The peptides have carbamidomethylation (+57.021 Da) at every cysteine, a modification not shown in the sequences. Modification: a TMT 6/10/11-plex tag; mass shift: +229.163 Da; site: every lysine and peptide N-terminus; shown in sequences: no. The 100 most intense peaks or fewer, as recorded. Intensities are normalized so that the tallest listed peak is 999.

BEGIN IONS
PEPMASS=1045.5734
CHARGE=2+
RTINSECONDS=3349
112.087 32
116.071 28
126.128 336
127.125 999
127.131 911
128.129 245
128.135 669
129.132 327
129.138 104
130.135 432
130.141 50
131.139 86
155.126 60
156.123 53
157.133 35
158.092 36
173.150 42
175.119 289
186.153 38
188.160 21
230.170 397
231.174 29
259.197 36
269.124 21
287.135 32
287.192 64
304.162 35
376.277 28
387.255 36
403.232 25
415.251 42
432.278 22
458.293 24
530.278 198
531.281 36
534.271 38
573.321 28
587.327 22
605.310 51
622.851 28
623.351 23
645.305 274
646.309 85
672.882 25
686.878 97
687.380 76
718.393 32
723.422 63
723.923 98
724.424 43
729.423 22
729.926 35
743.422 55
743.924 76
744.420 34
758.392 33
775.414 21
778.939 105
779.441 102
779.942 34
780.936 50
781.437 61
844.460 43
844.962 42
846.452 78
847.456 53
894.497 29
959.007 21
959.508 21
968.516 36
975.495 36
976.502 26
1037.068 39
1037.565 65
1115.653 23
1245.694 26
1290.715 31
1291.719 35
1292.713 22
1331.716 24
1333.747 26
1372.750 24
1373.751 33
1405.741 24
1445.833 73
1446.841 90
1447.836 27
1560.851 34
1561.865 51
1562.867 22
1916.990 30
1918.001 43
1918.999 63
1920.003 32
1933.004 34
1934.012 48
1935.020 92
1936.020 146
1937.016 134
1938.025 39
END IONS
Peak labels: 175.119: y1 +R, 304.162: y2 +E, 403.232: y3 +V, 534.271: y4 +M, 605.310: y5 +A, 718.393: y6 +L, 846.452: y7 +Q, 975.495: y8 +E, 1445.833: y10 +LK, 723.422: y10^2, 1560.851: y11 +D, 780.936: y11^2, 287.192: b1 +G, 415.251: b2 +Q, 530.278: b3 +D, 645.305: b4 +D, 758.392: b5 +L, 1115.653: b6 +K, 622.851: b7^2 +E, 1372.750: b8 +Q, 686.878: b8^2, 743.422: b9^2 +L, 778.939: b10^2 +A, 844.460: b11^2 +M, 158.092: y1-NH3, 287.135: y2-NH3, 259.197: a1, 387.255: a2, 112.087: Imm-R-NH3, 230.170: tag ion, 126.128: tag reporter, 127.125: tag reporter, 127.131: tag reporter, 128.129: tag reporter, 128.135: tag reporter, 129.132: tag reporter, 129.138: tag reporter, 130.135: tag reporter, 130.141: tag reporter, 131.139: tag reporter, 231.174: tag ion M+1, 531.281: b3 M+1, 623.351: b7^2 M+1, 646.309: b4 M+1, 687.380: b8^2 M+1, 723.923: y10^2 M+1, 724.424: y10^2 M+2, 743.924: b9^2 M+1, 744.420: b9^2 M+2, 779.441: b10^2 M+1, 779.942: b10^2 M+2, 781.437: y11^2 M+1, 844.962: b11^2 M+1, 847.456: y7 M+1, 976.502: y8 M+1, 1373.751: b8 M+1, 1446.841: y10 M+1, 1447.836: y10 M+2, 1561.865: y11 M+1, 1562.867: y11 M+2
Rank 1: GQDDLKEQLAMVER
Assignment confidence: almost certain, 99%
Alternative assignments: none
PTMs: only the fixed ones
Chemical formula: C83[13C]8H154N22[15N]2O29S
Calculated mass: 2089.1243 Da
Mass error: +3.8 ppm
Share of listed intensity explained: 83%
Bond coverage: 13 of 13
Protein: Myosin-4 (Myh4, Q5SX39)
Residues: 1667-1680
Species: Mus musculus
Neutral mass: 2089.132 Da
Order not shown by the fragments: none

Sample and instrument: The sample derives from Mus musculus. Peptides were produced with trypsin as the protease. Acquisition was done on Q Exactive HF.